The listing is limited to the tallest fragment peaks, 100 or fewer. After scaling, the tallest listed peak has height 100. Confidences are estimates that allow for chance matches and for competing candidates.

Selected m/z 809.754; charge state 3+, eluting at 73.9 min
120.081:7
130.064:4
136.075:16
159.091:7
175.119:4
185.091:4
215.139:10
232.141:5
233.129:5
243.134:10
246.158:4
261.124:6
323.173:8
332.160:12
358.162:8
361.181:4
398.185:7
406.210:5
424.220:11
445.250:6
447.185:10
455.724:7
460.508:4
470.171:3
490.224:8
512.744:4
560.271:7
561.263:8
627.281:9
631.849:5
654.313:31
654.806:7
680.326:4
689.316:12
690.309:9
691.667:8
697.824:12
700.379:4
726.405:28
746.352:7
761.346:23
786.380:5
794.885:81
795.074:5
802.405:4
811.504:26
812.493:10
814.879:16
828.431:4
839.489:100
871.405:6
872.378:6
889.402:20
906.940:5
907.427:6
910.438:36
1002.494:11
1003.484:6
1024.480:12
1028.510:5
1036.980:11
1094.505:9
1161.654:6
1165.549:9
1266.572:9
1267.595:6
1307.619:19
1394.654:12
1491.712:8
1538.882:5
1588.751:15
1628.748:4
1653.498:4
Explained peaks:
y1 +R: 175.119
y2 +G: 232.141
y3 +E: 361.181
y4 +E: 490.224
y5 +A: 561.263
y6 +E: 690.309
y7 +A: 761.346
y8 +Q: 889.402
y9 +L: 1002.494
y10 +Y: 1165.549
y12 +QT: 1394.654
y12(2+): 697.824
y13 +P: 1491.712
y13(2+): 746.352
y14 +P: 1588.751
y14(2+): 794.885
b6: 726.405
b7 +I: 839.489
b10 +PPQ: 1161.654
b11(2+) +T: 631.849
y8-H2O: 871.405
y8-NH3: 872.378
y12-NH3(2+): 689.316
y14-NH3(2+): 786.380
internal PPQ: 323.173
internal PPQT: 424.220
imm Y: 136.075
imm W: 159.091
Leading candidate: RGNVWLIPPQTYLQAEAEEGR, probability 99%
Molecular formula: C108H167N31O33 | Monoisotopic mass: 2426.2343 Da | Explained intensity: 53% | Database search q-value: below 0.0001 | Protein match: Cullin-7 (Cul7, Q8VE73) | Stretches of unproven order: R1-L6
Likely co-fragmented peptide: IEDPYAISFSPWNPSVHDEAR, 3+, precursor 810.72. Ions: b2 243.134, y2 246.158, b3 358.162, y5 627.281, y8 910.438, y9 1024.480, y11 1307.619, y14 1628.748

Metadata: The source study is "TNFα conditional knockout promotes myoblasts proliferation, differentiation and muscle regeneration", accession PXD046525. The sample was prepared from Mus musculus. The study asks how loss of TNFα in muscle affects myoblast differentiation and which proteins in the TNFα pathway change. Primary myoblasts from floxed control and TNFα conditional knockout mice were differentiated for 2 days, and their nuclear and cytoplasmic proteins were profiled separately. Sample conditions: material: primary myoblasts; genotype: floxed control (Tnf flox); time: 2 days differentiation; extract: nuclear protein fraction. Cleaved with trypsin. Fragmentation: HCD; instrument: Orbitrap Exploris 480.